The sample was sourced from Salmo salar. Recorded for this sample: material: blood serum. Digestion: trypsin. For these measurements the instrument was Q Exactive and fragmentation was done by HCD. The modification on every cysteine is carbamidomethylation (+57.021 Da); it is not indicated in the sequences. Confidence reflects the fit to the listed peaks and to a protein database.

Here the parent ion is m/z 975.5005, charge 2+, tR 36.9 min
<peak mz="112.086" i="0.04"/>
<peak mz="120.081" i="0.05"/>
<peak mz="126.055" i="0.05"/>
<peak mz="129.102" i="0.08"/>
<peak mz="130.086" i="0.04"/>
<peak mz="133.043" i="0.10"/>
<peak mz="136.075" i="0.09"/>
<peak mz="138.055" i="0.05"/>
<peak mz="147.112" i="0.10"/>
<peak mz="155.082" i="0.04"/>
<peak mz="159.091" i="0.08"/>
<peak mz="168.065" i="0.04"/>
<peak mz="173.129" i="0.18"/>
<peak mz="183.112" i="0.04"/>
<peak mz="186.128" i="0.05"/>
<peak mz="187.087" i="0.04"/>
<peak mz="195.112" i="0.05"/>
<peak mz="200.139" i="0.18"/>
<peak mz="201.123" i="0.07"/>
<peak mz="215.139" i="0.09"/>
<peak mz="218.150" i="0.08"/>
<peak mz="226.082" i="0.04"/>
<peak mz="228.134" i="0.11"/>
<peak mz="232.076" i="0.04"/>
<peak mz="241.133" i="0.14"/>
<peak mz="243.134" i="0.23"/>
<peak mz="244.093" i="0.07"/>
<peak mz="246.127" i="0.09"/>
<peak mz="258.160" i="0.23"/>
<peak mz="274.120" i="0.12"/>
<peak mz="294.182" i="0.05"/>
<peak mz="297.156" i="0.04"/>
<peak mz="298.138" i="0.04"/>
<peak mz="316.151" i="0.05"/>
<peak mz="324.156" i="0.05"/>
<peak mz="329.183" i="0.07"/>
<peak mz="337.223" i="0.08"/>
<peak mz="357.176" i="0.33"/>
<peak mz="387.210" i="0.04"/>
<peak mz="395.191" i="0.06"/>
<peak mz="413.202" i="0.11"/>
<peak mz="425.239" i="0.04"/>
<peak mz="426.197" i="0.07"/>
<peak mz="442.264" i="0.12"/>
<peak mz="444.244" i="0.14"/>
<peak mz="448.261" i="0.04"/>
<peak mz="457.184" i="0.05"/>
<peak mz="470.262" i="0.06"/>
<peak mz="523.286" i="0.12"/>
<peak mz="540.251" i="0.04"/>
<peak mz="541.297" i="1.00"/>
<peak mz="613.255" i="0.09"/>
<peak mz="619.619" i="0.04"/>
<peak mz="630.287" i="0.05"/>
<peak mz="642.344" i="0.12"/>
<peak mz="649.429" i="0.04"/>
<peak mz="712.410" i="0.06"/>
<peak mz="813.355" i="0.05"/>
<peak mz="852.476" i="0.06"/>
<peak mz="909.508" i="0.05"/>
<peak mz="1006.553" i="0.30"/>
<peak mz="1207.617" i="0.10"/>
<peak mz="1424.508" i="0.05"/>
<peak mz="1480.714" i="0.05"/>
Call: LENICLSNPGPITPPEAK
ID confidence: high, 99%
Modified residues: only the fixed ones | Formula: C85H140N22O28S | Calculated monoisotopic mass: 1948.9928 Da | Backbone bonds with an ion: 13 of 17 | Protein: Pentraxin-related protein PTX3 (LOC106613249, A0A1S3T2H8) | Position in protein: 178-195 | Organism: Salmo salar | Precursor neutral mass: 1948.986 Da
Fragment assignments:
<peak mz="112.086" i="0.04"/> none
<peak mz="120.081" i="0.05"/> none
<peak mz="126.055" i="0.05"/> none
<peak mz="129.102" i="0.08"/> y1-H2O
<peak mz="130.086" i="0.04"/> y1-NH3
<peak mz="133.043" i="0.10"/> imm C(cam)
<peak mz="136.075" i="0.09"/> none
<peak mz="138.055" i="0.05"/> none
<peak mz="147.112" i="0.10"/> y1
<peak mz="155.082" i="0.04"/> int PG
<peak mz="159.091" i="0.08"/> none
<peak mz="168.065" i="0.04"/> none
<peak mz="173.129" i="0.18"/> none
<peak mz="183.112" i="0.04"/> none
<peak mz="186.128" i="0.05"/> none
<peak mz="187.087" i="0.04"/> none
<peak mz="195.112" i="0.05"/> int PP
<peak mz="200.139" i="0.18"/> y2-H2O
<peak mz="201.123" i="0.07"/> y2-NH3
<peak mz="215.139" i="0.09"/> a2
<peak mz="218.150" i="0.08"/> y2
<peak mz="226.082" i="0.04"/> int EN-H2O
<peak mz="228.134" i="0.11"/> int NI
<peak mz="232.076" i="0.04"/> none
<peak mz="241.133" i="0.14"/> none
<peak mz="243.134" i="0.23"/> b2
<peak mz="244.093" i="0.07"/> int EN
<peak mz="246.127" i="0.09"/> int IC-CO
<peak mz="258.160" i="0.23"/> none
<peak mz="274.120" i="0.12"/> int IC
<peak mz="294.182" i="0.05"/> none
<peak mz="297.156" i="0.04"/> none
<peak mz="298.138" i="0.04"/> int PEA
<peak mz="316.151" i="0.05"/> none
<peak mz="324.156" i="0.05"/> int PPE
<peak mz="329.183" i="0.07"/> a3
<peak mz="337.223" i="0.08"/> none
<peak mz="357.176" i="0.33"/> b3
<peak mz="387.210" i="0.04"/> none
<peak mz="395.191" i="0.06"/> int PPEA
<peak mz="413.202" i="0.11"/> none
<peak mz="425.239" i="0.04"/> none
<peak mz="426.197" i="0.07"/> none
<peak mz="442.264" i="0.12"/> a4
<peak mz="444.244" i="0.14"/> y4
<peak mz="448.261" i="0.04"/> none
<peak mz="457.184" i="0.05"/> none
<peak mz="470.262" i="0.06"/> b4
<peak mz="523.286" i="0.12"/> y5-H2O
<peak mz="540.251" i="0.04"/> none
<peak mz="541.297" i="1.00"/> y5
<peak mz="613.255" i="0.09"/> none
<peak mz="619.619" i="0.04"/> none
<peak mz="630.287" i="0.05"/> b5
<peak mz="642.344" i="0.12"/> y6
<peak mz="649.429" i="0.04"/> none
<peak mz="712.410" i="0.06"/> none
<peak mz="813.355" i="0.05"/> none
<peak mz="852.476" i="0.06"/> y8
<peak mz="909.508" i="0.05"/> y9
<peak mz="1006.553" i="0.30"/> y10
<peak mz="1207.617" i="0.10"/> y12
<peak mz="1424.508" i="0.05"/> none
<peak mz="1480.714" i="0.05"/> none